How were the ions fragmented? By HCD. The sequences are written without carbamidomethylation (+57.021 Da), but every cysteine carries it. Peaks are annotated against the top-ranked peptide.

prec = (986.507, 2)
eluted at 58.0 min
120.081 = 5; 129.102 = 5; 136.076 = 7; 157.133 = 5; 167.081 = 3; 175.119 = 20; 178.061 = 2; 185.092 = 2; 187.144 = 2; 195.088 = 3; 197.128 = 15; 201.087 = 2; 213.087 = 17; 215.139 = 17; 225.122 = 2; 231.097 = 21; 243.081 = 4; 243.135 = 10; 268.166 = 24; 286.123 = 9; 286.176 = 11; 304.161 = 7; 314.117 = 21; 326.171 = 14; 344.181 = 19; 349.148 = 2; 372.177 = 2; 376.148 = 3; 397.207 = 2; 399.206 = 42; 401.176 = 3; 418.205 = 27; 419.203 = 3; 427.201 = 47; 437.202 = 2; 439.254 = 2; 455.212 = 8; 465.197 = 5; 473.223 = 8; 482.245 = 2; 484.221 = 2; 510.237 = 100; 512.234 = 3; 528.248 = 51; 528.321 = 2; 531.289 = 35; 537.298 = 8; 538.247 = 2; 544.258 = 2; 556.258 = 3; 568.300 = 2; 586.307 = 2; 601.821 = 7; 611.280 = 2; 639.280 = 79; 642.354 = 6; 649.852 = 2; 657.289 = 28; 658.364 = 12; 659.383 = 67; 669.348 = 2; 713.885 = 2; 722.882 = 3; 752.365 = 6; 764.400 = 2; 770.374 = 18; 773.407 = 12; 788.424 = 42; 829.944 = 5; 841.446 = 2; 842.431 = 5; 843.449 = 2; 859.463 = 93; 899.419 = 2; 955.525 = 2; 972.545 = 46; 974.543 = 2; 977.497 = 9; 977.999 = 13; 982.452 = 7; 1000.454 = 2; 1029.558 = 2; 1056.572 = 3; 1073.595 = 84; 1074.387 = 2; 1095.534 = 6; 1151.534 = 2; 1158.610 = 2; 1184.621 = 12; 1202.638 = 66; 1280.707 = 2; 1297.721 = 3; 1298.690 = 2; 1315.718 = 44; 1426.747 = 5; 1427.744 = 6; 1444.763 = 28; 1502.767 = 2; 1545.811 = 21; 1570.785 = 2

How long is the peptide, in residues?
It has 17 residues.

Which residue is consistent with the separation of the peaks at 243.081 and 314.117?
That is a gap of 71.036, so it matches alanine (A) (residue mass 71.037).

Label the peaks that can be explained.
175.119 [y1 +R], 304.161 [y2 +E], 418.205 [y3 +N], 531.289 [y4 +L], 659.383 [y5 +K], 788.424 [y6 +E], 859.463 [y7 +A], 972.545 [y8 +L], 1073.595 [y9 +T], 537.298 [y9(2+)], 1202.638 [y10 +E], 601.821 [y10(2+)], 1315.718 [y11 +L], 658.364 [y11(2+)], 1444.763 [y12 +E], 722.882 [y12(2+)], 1545.811 [y13 +T], 773.407 [y13(2+)], 829.944 [y14(2+) +L], 243.081 [b2 +[Gln->pyro-Glu]-QM], 314.117 [b3 +A], 427.201 [b4 +L], 528.248 [b5 +T], 657.289 [b6 +E], 770.374 [b7 +L], 899.419 [b8 +E], 401.176 [y3-NH3], 642.354 [y5-NH3], 841.446 [y7-H2O], 842.431 [y7-NH3], 955.525 [y8-NH3], 1056.572 [y9-NH3], 1184.621 [y10-H2O], 1297.721 [y11-H2O], 1298.690 [y11-NH3], 649.852 [y11-NH3(2+)], 1426.747 [y12-H2O], 1427.744 [y12-NH3], 713.885 [y12-H2O(2+)], 764.400 [y13-H2O(2+)], 510.237 [b5-H2O], 639.280 [b6-H2O], 752.365 [b7-H2O], 982.452 [b9-H2O], 1095.534 [b10-H2O], 286.123 [a3], 399.206 [a4], 977.497 [parent-H2O(2+)], 977.999 [parent-NH3(2+)], 187.144 [internal LT-CO], 197.128 [internal LT-H2O], 201.087 [internal AE], 213.087 [internal TE-H2O], 215.139 [internal LT], 225.122 [internal EL-H2O], 231.097 [internal TE], 243.135 [internal EL], 268.166 [internal ALT-H2O], 286.176 [internal ALT], 326.171 [internal LTE-H2O], 344.181 [internal LTE], 372.177 [internal ELE], 473.223 [internal TELE]

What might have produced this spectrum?
1. [Gln->pyro-Glu]-QMALTELETLAEKLNER 0.99

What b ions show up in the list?
b2, b3, b4, b5, b6, b7 and b8.

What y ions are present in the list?
y1, y2, y3, y4, y5, y6, y7, y8, y9, y10, y11, y12, y13 and y14.